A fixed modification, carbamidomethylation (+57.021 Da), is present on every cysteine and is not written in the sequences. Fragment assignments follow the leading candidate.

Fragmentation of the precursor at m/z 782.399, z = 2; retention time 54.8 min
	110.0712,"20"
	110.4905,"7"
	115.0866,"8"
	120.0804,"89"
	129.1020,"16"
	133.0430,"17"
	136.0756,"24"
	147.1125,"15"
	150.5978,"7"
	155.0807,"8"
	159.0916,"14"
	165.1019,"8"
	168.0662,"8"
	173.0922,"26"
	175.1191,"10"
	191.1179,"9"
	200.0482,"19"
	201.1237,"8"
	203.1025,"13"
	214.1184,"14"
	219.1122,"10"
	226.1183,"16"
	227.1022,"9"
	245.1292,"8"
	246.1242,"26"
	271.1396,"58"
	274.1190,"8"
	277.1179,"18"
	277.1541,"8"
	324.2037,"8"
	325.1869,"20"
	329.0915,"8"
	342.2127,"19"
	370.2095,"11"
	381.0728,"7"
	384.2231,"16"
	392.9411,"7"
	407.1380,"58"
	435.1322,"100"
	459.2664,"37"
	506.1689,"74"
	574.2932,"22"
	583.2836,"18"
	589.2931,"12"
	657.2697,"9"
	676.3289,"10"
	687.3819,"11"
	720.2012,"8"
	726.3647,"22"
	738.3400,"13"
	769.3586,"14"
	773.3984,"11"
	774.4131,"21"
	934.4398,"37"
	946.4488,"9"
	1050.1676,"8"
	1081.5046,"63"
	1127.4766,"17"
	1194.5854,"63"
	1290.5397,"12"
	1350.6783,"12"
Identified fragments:
y1	175.1191
y4	459.2664
y5	574.2932
y6	687.3819
y7	774.4131
y8	934.4398
y9	1081.5046
y10	1194.5854
y12	1350.6783
b2	214.1184
b3	271.1396
b4	370.2095
y10-NH3++	589.2931
a4	342.2127
parent-H2O++	773.3984
int NGVL	384.2231
Imm-F	120.0804
Imm-C(cam)	133.0430
Top hit: VNGVLFCSLDGNLR (99%)
Theoretical neutral mass: 1562.7875 Da; Backbone bonds with an ion: 10 of 13; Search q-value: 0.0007; Order not fixed by the main ion series: V1-N2, G11-L13

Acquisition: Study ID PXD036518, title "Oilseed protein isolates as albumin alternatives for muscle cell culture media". Sample conditions: organism: Brassica napus; material: rapeseed protein isolate; extract: alkaline extraction, acid precipitation, soluble at pH 7.2, ultrafiltration 3 kDa. Digestion: trypsin. Instrument: Orbitrap Exploris 480 (fragmentation by HCD).